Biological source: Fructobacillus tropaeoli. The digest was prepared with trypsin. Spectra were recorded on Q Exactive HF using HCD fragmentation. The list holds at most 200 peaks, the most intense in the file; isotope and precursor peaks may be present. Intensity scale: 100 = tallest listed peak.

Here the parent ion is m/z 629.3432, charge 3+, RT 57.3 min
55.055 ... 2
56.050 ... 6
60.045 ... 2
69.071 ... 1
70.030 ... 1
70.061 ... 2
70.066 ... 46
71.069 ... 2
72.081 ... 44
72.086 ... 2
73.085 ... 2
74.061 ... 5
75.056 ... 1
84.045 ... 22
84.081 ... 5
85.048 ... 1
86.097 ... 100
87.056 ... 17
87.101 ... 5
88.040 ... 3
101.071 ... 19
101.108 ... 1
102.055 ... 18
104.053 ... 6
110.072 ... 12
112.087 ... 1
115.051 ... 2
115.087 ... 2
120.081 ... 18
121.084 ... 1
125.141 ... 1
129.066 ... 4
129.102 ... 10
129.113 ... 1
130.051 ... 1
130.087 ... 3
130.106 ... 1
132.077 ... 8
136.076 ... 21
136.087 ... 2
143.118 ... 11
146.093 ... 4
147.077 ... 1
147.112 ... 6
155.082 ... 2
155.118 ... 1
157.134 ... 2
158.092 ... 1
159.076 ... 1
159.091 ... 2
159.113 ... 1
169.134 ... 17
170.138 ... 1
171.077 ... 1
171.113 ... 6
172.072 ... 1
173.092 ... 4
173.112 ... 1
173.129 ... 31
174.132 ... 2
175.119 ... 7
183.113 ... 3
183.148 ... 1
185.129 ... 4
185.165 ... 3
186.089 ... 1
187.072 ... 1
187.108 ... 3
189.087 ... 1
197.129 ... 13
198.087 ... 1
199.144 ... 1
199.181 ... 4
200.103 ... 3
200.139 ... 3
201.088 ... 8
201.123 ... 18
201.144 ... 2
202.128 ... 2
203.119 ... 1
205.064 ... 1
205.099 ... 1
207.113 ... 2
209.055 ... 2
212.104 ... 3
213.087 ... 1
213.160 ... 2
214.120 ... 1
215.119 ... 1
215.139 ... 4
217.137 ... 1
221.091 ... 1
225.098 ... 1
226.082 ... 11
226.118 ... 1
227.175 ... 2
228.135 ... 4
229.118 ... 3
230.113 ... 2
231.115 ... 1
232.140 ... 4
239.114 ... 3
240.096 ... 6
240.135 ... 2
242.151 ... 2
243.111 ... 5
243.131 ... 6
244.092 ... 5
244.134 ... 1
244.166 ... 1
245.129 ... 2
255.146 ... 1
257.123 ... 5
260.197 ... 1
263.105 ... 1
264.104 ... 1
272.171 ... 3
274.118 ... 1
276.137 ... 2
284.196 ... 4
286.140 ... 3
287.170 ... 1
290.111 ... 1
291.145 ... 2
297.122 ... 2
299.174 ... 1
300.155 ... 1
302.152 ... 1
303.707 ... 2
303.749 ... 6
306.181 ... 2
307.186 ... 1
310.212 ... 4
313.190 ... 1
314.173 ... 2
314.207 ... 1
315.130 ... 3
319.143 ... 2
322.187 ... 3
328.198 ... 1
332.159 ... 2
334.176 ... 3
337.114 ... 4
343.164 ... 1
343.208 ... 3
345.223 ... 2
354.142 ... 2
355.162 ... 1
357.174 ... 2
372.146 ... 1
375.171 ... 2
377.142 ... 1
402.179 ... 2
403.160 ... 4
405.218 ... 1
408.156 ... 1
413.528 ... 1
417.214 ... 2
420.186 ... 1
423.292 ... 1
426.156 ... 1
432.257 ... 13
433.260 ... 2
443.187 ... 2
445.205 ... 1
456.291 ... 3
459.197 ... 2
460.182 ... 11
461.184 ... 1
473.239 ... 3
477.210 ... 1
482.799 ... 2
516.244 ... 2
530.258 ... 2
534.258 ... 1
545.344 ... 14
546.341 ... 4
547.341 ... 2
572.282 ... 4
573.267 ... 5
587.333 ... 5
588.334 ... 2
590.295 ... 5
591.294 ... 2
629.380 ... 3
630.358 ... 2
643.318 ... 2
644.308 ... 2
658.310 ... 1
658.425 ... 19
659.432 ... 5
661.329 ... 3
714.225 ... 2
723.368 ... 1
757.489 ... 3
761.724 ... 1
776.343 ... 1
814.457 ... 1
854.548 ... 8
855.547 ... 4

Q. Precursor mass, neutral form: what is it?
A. Taking the proton mass 1.00728 off the m/z and then multiplying by 3 gives 1885.008 Da.

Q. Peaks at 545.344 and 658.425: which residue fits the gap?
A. The step is 113.081; leucine or isoleucine (L/I) has residue mass 113.084 and matches it.

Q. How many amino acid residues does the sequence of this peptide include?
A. Number of residues: 17.

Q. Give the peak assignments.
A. 175.119 = y(1), 232.140 = y(2), 345.223 = y(3), 432.257 = y(4), 545.344 = y(5), 658.425 = y(6), 757.489 = y(7), 854.548 = y(8), 257.123 = b(2), 420.186 = b(3), 477.210 = b(4), 590.295 = b(5), 661.329 = b(6), 158.092 = y(1)-NH3, 328.198 = y(3)-NH3, 482.799 = y(9)-H2O^2+, 239.114 = b(2)-H2O, 240.096 = b(2)-NH3, 402.179 = b(3)-H2O, 403.160 = b(3)-NH3, 459.197 = b(4)-H2O, 460.182 = b(4)-NH3, 572.282 = b(5)-H2O, 573.267 = b(5)-NH3, 643.318 = b(6)-H2O, 644.308 = b(6)-NH3, 101.071 = a(1), 143.118 = internal GL-CO, 157.134 = internal LA-CO, 169.134 = internal PV-CO, 171.113 = internal GL, 173.092 = internal AE-CO, 185.129 = internal LA, 185.165 = internal VI-CO, 197.129 = internal PV, 199.181 = internal IL-CO, 201.088 = internal AE, 213.160 = internal VI, 221.091 = internal YG, 226.082 = internal EN-H2O, 226.118 = internal QP, 227.175 = internal IL, 242.151 = internal GLA, 244.092 = internal EN, 297.122 = internal AEN-H2O, 310.212 = internal PVI, 314.173 = internal LAE, 315.130 = internal AEN, 334.176 = internal YGL, 443.187 = internal AENQ, 60.045 = immonium S, 70.066 = immonium P, 72.081 = immonium V, 84.045 = immonium E-H2O, 86.097 = immonium L/I, 87.056 = immonium N, 102.055 = immonium E, 112.087 = immonium R-NH3, 129.113 = immonium R, 136.076 = immonium Y, 71.069 = immonium P isotope, 73.085 = immonium V isotope, 85.048 = immonium E-H2O isotope, 87.101 = immonium L/I isotope, 170.138 = internal PV-CO isotope, 433.260 = y(4) isotope, 461.184 = b(4)-NH3 isotope, 591.294 = b(5) isotope, 659.432 = y(6) isotope, 855.547 = y(8) isotope

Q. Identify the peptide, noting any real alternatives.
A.
1. QQYGLAENQPVILSLGR	high, 99%
Probably co-isolated: TVLENIMLAPR, 2+, precursor 628.86. Ions: 201.123 = b(2), 272.171 = y(2), 314.207 = b(3), 343.208 = y(3), 456.291 = y(4), 587.333 = y(5), 814.457 = y(7)